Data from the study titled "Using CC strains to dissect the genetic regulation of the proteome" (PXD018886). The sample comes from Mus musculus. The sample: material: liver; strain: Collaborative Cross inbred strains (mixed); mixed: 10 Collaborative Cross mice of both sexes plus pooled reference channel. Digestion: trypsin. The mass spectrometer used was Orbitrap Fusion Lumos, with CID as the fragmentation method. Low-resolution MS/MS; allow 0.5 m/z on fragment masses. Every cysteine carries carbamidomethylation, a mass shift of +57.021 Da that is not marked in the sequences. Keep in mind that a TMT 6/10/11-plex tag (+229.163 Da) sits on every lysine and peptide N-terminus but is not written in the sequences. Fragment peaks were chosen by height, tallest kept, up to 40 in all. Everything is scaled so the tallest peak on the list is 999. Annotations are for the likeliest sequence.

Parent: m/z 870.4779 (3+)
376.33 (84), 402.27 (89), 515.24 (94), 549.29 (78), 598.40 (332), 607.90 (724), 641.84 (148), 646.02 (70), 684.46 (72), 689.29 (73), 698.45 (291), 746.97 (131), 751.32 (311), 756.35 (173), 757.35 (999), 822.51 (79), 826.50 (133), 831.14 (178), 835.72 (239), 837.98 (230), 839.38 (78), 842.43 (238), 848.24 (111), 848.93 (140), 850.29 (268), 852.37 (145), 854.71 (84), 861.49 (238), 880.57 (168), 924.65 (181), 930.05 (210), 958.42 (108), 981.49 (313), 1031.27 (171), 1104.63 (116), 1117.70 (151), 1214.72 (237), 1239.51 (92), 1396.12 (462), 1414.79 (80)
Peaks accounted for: y1 at 376.33, b8++ at 598.40, y10++ at 607.90, b9++ at 641.84, b10-H2O++ at 689.29, b10++ at 698.45, b11++ at 746.97, y5 at 751.32, b13++ at 831.14, y6 at 850.29, b14++ at 880.57, b15++ or y16-H2O++ at 930.05, b16++ at 958.42, y9 at 1117.70, y10 at 1214.72, y12 at 1414.79
Sequence: SRPYLFSN[+0.9840]SLPPAVVGCASK, probability 0.40; else anything else, probability 0.60